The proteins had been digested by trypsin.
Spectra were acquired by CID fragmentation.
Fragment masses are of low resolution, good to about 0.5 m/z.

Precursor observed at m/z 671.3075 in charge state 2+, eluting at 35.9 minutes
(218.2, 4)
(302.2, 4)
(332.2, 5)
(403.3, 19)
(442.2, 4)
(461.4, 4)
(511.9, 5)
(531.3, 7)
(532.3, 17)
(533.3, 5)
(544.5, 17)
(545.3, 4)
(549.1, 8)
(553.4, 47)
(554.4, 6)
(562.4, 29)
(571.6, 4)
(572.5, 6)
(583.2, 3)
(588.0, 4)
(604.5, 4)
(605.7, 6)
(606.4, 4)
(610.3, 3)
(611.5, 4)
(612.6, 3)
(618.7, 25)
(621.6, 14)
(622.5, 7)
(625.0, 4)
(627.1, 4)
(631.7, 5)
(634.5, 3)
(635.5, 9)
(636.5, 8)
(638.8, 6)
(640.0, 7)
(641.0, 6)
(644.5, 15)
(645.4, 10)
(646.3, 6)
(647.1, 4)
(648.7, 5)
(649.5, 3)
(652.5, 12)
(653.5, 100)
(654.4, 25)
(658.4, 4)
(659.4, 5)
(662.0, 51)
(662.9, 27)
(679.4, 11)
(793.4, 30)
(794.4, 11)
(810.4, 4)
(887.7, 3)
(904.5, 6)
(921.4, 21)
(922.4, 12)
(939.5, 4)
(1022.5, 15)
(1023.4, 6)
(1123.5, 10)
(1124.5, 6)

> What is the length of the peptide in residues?
The peptide has 12 residues.

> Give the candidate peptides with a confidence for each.
MSTTQNFEANAK
Match probability: 0.99

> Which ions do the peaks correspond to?
* 218.2 = y2+ +AK
* 332.2 = y3+ +N
* 403.3 = y4+ +A
* 532.3 = y5+ +E
* 679.4 = y6+ +F
* 793.4 = y7+ +N
* 921.4 = y8+ +Q
* 1022.5 = y9+ +T
* 511.9 = y9++
* 1123.5 = y10+ +T
* 562.4 = y10++
* 605.7 = y11++ +S
* 549.1 = b5+
* 810.4 = b7+ +NF
* 939.5 = b8+ +E
* 1124.5 = b10+ +AN
* 904.5 = y8-NH3+
* 553.4 = y10-H2O++
* 302.2 = b3-H2O+
* 531.3 = b5-H2O+
* 662.0 = prec-H2O++
* 533.3 = y5+ iso1
* 794.4 = y7+ iso1
* 1023.4 = y9+ iso1

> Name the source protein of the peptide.
Beta-chimaerin (CGI_10028461, K1RDE8), residues 486 to 497 (not unique: other genes encoding it, 5).

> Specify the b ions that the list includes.
b5, b7, b8 and b10.